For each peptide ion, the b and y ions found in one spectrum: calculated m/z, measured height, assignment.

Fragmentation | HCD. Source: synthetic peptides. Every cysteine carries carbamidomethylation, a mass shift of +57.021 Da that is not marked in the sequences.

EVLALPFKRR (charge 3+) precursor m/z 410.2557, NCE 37
175.119 [32] <y1>
229.118 [4] <b2>
230.161 [1] <y3^2+>
303.695 [3] <y4^2+>
331.220 [3] <y2>
352.222 [100] <y5^2+>
408.764 [32] <y6^2+>
444.282 [58] <y7^2+>
459.315 [5] <y3>
500.824 [40] <y8^2+>
550.359 [2] <y9^2+>
606.383 [7] <y4>
703.436 [31] <y5>
816.520 [1] <y6>
887.557 [1] <y7>

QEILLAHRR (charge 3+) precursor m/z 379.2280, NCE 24
175.119 [17] <y1>
234.643 [3] <y3^2+>
258.108 [2] <b2>
270.162 [21] <y4^2+>
326.704 [54] <y5^2+>
383.246 [100] <y6^2+>
439.788 [73] <y7^2+>
468.279 [1] <y3>
481.283 [2] <b8^2+>
504.309 [18] <y8^2+>
539.316 [2] <y4>
652.400 [1] <y5>

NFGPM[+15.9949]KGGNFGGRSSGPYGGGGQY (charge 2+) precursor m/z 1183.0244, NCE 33
262.119 [63] <b2>
319.140 [39] <b3>
538.226 [32] <y6>
784.357 [13] <b16^2+>
798.342 [36] <y8>
855.363 [36] <y9>
901.914 [38] <y19^2+>
914.415 [16] <b18^2+>
942.395 [17] <y10>
1052.469 [49] <y22^2+>
1242.550 [35] <y13>
1299.571 [54] <y14>
1446.640 [48] <y15>
1560.683 [30] <y16>
1617.704 [43] <y17>
1674.725 [100] <y18>
1802.820 [22] <y19>

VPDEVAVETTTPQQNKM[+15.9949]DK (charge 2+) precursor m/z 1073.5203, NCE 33
197.128 [3] <b2>
312.155 [10] <b3>
409.175 [11] <y3>
441.198 [100] <b4>
537.270 [9] <y4>
540.266 [42] <b5>
611.304 [86] <b6>
651.313 [15] <y5>
710.372 [28] <b7>
768.372 [4] <y13^2+>
779.372 [3] <y6>
803.891 [14] <y14^2+>
839.415 [22] <b8>
853.425 [4] <y15^2+>
917.946 [3] <y16^2+>
940.462 [45] <b9>
1004.483 [90] <y8>
1023.986 [23] <y18^2+>
1041.510 [70] <b10>
1105.531 [24] <y9>
1206.578 [20] <y10>
1307.626 [36] <y11>
1436.669 [36] <y12>
1535.737 [16] <y13>
1606.774 [16] <y14>

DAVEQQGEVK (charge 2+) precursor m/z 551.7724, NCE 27
147.113 [11] <y1>
187.071 [58] <b2>
246.181 [12] <y2>
280.656 [1] <y5^2+>
286.140 [31] <b3>
344.685 [3] <y6^2+>
375.224 [2] <y3>
409.206 [4] <y7^2+>
415.182 [8] <b4>
432.245 [17] <y4>
458.740 [32] <y8^2+>
494.259 [2] <y9^2+>
560.304 [17] <y5>
688.362 [41] <y6>
728.321 [1] <b7>
817.405 [100] <y7>
857.364 [2] <b8>
916.473 [25] <y8>
956.432 [1] <b9>
987.511 [1] <y9>

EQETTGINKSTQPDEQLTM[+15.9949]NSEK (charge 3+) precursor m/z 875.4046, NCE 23
147.113 [1] <y1>
258.108 [2] <b2>
624.266 [1] <y5>
654.293 [8] <y11^2+>
659.318 [1] <b12^2+>
725.313 [2] <y6>
759.352 [1] <b7>
838.398 [2] <y7>
876.409 [100] <y15^2+>
933.431 [2] <y16^2+>
966.456 [1] <y8>
1018.484 [2] <y18^2+>
1069.008 [2] <y19^2+>
1095.499 [1] <y9>
1119.531 [2] <y20^2+>
1184.053 [2] <y21^2+>
1307.578 [4] <y11>
1317.628 [1] <b12>

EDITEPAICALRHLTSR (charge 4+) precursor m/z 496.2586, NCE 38
175.119 [19] <y1>
205.119 [4] <y5^3+>
245.077 [17] <b2>
262.151 [4] <y2>
307.174 [2] <y5^2+>
358.161 [4] <b3>
363.199 [10] <y3>
371.870 [1] <y9^3+>
385.225 [4] <y6^2+>
409.564 [2] <y10^3+>
433.243 [4] <y11^3+>
441.767 [6] <y7^2+>
459.209 [1] <b4>
465.594 [22] <y12^3+>
476.283 [7] <y4>
477.286 [24] <y8^2+>
542.291 [1] <y14^3+>
557.301 [87] <y9^2+>
588.251 [1] <b5>
613.342 [16] <y5>
613.843 [63] <y10^2+>
649.362 [82] <y11^2+>
697.888 [100] <y12^2+>
762.409 [7] <y13^2+>
812.933 [10] <y14^2+>

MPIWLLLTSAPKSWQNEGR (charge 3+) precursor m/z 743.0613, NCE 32
175.119 [8] <y1>
181.095 [8] <y3^2+>
229.101 [20] <b2>
232.140 [10] <y2>
342.185 [67] <b3>
361.183 [2] <y3>
475.226 [7] <y4>
502.749 [2] <y8^2+>
528.264 [14] <b4>
551.275 [42] <y9^2+>
586.794 [11] <y10^2+>
603.284 [8] <y5>
630.310 [18] <y11^2+>
641.348 [10] <b5>
680.834 [38] <y12^2+>
719.910 [2] <b13^2+>
737.376 [62] <y13^2+>
754.432 [8] <b6>
789.364 [7] <y6>
793.918 [70] <y14^2+>
850.460 [66] <y15^2+>
867.516 [4] <b7>
876.396 [23] <y7>
943.500 [100] <y16^2+>
1000.042 [33] <y17^2+>
1004.491 [6] <y8>
1048.568 [25] <y18^2+>
1101.544 [44] <y9>
1172.581 [9] <y10>
1259.613 [13] <y11>
1360.660 [14] <y12>
1473.745 [7] <y13>
1586.828 [3] <y14>

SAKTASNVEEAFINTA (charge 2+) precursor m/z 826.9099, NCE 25
287.171 [20] <b3>
388.219 [18] <b4>
459.256 [38] <b5>
509.246 [42] <b10^2+>
544.765 [11] <b11^2+>
546.288 [21] <b6>
636.335 [23] <y6>
660.331 [24] <b7>
759.400 [100] <b8>
765.378 [21] <y7>
782.386 [68] <b15^2+>
888.442 [51] <b9>
1017.485 [99] <b10>
1088.522 [16] <b11>

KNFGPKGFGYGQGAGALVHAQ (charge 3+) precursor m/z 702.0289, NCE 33
147.076 [57] <y1>
218.114 [13] <y2>
243.145 [12] <b2>
355.172 [100] <y3>
383.714 [2] <y8^2+>
390.214 [12] <b3>
447.235 [10] <b4>
454.241 [21] <y4>
467.251 [9] <b9^2+>
544.288 [9] <b5>
548.782 [5] <b10^2+>
567.325 [17] <y5>
577.293 [9] <b11^2+>
614.807 [3] <y13^2+>
638.362 [9] <y6>
641.322 [9] <b12^2+>
669.833 [9] <b13^2+>
672.383 [11] <b6>
695.383 [43] <y7>
705.352 [8] <b14^2+>
729.404 [5] <b7>
733.862 [7] <b15^2+>
766.421 [14] <y8>
769.381 [13] <b16^2+>
823.442 [44] <y9>
825.923 [10] <b17^2+>
829.426 [4] <y17^2+>
857.937 [9] <y18^2+>
875.457 [7] <b18^2+>
876.473 [8] <b8>
931.471 [6] <y19^2+>
933.494 [9] <b9>
988.492 [5] <y20^2+>
1008.522 [9] <y11>
1096.557 [10] <b10>
1153.579 [7] <b11>
1171.585 [3] <y12>
1228.607 [3] <y13>
1281.637 [3] <b12>

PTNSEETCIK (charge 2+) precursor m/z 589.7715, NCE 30
147.113 [50] <y1>
199.108 [54] <b2>
260.197 [4] <y2>
313.151 [16] <b3>
400.183 [5] <b4>
420.228 [13] <y3>
521.275 [27] <y4>
529.225 [7] <b5>
541.245 [12] <y9^2+>
650.318 [33] <y5>
779.360 [29] <y6>
866.392 [41] <y7>
980.435 [100] <y8>
1081.483 [80] <y9>

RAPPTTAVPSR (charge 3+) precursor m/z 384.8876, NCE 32
163.103 [2] <b3^2+>
175.119 [33] <y1>
180.106 [12] <y3^2+>
211.629 [1] <b4^2+>
228.146 [43] <b2>
229.640 [1] <y4^2+>
262.151 [9] <y2>
262.153 [9] <b5^2+>
325.198 [17] <b3>
348.195 [1] <b7^2+>
359.204 [100] <y3>
458.272 [24] <y4>
523.299 [7] <b5>
529.309 [24] <y5>
624.346 [11] <b6>
630.357 [13] <y6>
695.383 [21] <b7>
731.405 [3] <y7>